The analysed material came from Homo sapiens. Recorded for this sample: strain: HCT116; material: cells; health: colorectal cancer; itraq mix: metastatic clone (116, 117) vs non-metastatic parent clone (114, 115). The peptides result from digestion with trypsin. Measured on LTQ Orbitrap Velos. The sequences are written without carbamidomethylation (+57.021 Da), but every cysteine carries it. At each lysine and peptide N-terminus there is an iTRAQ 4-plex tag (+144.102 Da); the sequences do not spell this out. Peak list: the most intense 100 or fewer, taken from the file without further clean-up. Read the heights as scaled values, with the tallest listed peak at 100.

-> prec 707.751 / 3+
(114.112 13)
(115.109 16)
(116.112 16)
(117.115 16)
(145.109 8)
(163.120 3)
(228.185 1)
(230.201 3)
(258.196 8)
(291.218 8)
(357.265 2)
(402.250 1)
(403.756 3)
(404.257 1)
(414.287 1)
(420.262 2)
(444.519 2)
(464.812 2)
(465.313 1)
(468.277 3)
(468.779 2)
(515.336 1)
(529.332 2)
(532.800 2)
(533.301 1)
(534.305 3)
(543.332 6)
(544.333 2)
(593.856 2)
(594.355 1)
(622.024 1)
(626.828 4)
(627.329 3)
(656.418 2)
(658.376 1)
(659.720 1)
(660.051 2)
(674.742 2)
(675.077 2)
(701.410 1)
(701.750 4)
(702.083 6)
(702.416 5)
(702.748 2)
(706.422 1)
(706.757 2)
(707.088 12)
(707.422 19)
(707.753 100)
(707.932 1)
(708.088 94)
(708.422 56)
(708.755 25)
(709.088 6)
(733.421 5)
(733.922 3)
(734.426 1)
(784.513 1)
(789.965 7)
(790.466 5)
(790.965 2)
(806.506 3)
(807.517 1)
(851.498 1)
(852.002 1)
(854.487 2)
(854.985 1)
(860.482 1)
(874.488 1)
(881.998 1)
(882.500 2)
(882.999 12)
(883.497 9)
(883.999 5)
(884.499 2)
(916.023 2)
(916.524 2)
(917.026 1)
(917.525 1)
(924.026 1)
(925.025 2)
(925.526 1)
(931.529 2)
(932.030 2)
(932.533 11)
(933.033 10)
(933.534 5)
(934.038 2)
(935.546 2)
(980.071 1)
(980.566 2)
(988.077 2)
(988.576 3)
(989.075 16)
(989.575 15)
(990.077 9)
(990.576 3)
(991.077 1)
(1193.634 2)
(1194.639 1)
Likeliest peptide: LVGEIKEEEKNEK (very strong, 99%)
PTMs: only the fixed ones
Formula: C82[13C]12H161N21[15N]4O29
Explained intensity: 81%
Cleavages seen: 12 of 12
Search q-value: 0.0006
Protein: Protein SGT1 homolog (SUGT1, Q9Y2Z0)
Neutral mass: 2120.231 Da
Order taken from the database: none
Fragment assignments:
114.112	reporter
115.109	reporter
116.112	reporter
117.115	reporter
145.109	tag ion
230.201	a1
258.196	b1
291.218	y1
357.265	b2
402.250	y2-H2O
403.756	y4^2
404.257	y4^2 13C
414.287	b3
420.262	y2
464.812	b6^2
465.313	b6^2 13C
468.277	y5^2
468.779	y5^2 13C
515.336	a4
529.332	b7^2
532.800	y6^2
533.301	y6^2 13C
534.305	y3
543.332	b4
544.333	b4 13C
593.856	b8^2
594.355	b8^2 13C
622.024	y12^3
656.418	b5
658.376	b9^2
701.750	parent-H2O^3
702.083	parent-NH3^3
702.416	parent-NH3^3 13C
702.748	parent-NH3^3 13C2
707.753	parent^3
708.088	parent^3 13C
708.422	parent^3 13C2
708.755	parent^3 13C3
733.421	y8^2
733.922	y8^2 13C
734.426	y8^2 13C2
789.965	y9^2
790.466	y9^2 13C
790.965	y9^2 13C2
806.506	y4
807.517	y4 13C
851.498	b11^2
852.002	b11^2 13C
854.487	y10^2
854.985	y10^2 13C
874.488	y11-NH3^2
882.999	y11^2
883.497	y11^2 13C
883.999	y11^2 13C2
884.499	y11^2 13C3
916.023	b12^2
916.524	b12^2 13C
917.026	b12^2 13C2
917.525	b12^2 13C3
924.026	y12-NH3^2
932.533	y12^2
933.033	y12^2 13C
933.534	y12^2 13C2
934.038	y12^2 13C3
935.546	y5
1193.634	y7
1194.639	y7 13C